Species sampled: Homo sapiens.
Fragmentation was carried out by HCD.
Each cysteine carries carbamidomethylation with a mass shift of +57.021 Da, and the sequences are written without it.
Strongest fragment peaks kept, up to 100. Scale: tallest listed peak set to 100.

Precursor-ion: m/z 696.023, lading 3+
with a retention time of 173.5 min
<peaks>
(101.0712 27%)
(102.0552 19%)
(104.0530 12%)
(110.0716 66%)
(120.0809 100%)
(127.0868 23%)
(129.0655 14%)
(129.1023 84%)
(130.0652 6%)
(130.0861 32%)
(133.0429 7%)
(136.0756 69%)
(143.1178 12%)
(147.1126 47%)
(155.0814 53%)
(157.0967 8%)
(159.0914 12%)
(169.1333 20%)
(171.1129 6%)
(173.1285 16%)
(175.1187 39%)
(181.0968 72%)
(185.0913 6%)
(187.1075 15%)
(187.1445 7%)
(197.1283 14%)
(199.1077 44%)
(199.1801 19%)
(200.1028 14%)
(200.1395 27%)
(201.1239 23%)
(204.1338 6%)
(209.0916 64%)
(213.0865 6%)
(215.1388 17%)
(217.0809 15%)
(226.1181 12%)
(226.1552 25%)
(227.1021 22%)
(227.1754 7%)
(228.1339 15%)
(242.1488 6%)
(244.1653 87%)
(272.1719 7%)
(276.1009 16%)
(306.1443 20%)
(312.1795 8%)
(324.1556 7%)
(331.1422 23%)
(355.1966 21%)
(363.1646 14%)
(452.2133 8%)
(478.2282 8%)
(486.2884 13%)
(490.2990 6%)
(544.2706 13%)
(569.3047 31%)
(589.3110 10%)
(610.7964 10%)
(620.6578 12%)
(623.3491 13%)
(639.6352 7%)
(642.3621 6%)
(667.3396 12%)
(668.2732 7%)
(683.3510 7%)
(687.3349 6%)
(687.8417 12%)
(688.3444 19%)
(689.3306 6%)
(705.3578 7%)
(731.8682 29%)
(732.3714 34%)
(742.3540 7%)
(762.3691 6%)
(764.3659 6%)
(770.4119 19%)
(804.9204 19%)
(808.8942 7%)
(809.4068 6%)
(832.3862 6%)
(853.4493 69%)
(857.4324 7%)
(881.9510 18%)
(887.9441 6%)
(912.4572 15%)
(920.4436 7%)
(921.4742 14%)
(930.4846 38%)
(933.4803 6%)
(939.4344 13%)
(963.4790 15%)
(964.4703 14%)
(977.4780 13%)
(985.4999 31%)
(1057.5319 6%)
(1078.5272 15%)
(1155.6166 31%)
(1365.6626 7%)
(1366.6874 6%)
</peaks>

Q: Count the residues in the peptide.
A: 19 amino acid residues.

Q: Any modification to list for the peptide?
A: The answer is no.

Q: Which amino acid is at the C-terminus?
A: K, that is, lysine.

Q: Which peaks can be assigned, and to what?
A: imm Q (101.0712), a1 (102.0552), imm H (110.0716), imm F (120.0809), int. PG-CO (127.0868), y1-H2O (129.1023), y1-NH3 (130.0861), int. GL-CO (143.1178), y1 (147.1126), int. PG (155.0814), int. VG (157.0967), int. GL (171.1129), int. LS-CO (173.1285), y3++ (187.1075), a2 (199.1077), int. QV-CO (200.1395), int. LS (201.1239), b2-H2O (209.0916), y2-H2O (226.1552), b2 (227.1021), int. QV (228.1339), y2 (244.1653), b3-H2O (306.1443), y5++ (312.1795), b3 (324.1556), y3-H2O (355.1966), b4-H2O (363.1646), int. PPEQ (452.2133), b5 (478.2282), y4 (486.2884), y10-H2O++ (569.3047), y17+++ (620.6578), y5 (623.3491), y6 (770.4119), y14++ (804.9204), b8 (832.3862), y15++ (853.4493), b16++ (857.4324), y16++ (881.9510), y17-H2O++ (921.4742), y17++ (930.4846), y8 (985.4999), y10 (1155.6166)

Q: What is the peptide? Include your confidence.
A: EPPGPPEQVGLSQFHLEPK - 0.99